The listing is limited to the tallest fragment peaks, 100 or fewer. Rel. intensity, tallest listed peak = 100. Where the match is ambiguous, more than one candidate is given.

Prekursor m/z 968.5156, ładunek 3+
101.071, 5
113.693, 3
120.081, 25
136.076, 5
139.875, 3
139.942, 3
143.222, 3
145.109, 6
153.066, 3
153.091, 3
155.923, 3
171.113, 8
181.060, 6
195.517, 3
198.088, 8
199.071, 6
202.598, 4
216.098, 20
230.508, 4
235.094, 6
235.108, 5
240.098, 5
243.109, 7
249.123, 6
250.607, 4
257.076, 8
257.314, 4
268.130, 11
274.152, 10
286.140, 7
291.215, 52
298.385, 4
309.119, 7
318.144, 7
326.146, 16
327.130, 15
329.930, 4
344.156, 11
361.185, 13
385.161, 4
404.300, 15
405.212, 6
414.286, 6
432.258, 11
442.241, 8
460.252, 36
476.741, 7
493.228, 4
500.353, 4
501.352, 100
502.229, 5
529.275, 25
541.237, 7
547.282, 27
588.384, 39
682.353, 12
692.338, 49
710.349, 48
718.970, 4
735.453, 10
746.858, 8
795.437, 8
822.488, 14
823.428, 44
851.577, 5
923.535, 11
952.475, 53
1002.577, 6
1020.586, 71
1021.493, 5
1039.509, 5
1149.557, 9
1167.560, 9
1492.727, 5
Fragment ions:
291.215	y1
404.300	y2
501.352	y3
588.384	y4
735.453	y5
822.488	y6
923.535	y7
1020.586	y8
274.152	b1
361.185	b2
460.252	b3
547.282	b4
710.349	b5
823.428	b6
952.475	b7
1039.509	b8
1167.560	b9
1002.577	y8-H2O
442.241	b3-H2O
529.275	b4-H2O
692.338	b5-H2O
1021.493	b8-H2O
1149.557	b9-H2O
432.258	a3
682.353	a5
795.437	a6
198.088	int. SQ-H2O
216.098	int. SQ
235.108	int. SF
243.109	int. QN
249.123	int. TF
268.130	int. PTS-H2O
286.140	int. PTS
326.146	int. SQQ-H2O
344.156	int. SQQ
493.228	int. SYLE
101.071	immonium Q
120.081	immonium F
136.076	immonium Y
145.109	tag ion
Match: (itraq4)-ESVSYLESQQNTFLIPTSFSPLK(itraq4)
Est. probability: 0.99
Modified residues: an iTRAQ 4-plex tag on the N-terminus and an iTRAQ 4-plex tag on K23
Mass error: +1.4 ppm
Bond coverage: 17 of 22
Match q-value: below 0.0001
Protein's organism: Mus musculus
Stretches of unproven order: Q10-I15

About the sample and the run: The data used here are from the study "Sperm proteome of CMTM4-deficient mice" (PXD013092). organism=Mus musculus. Sample conditions: material: sperm; itraq mix: Cmtm4 knockout and wild type. The sample was digested using trypsin. The instrument was Q Exactive.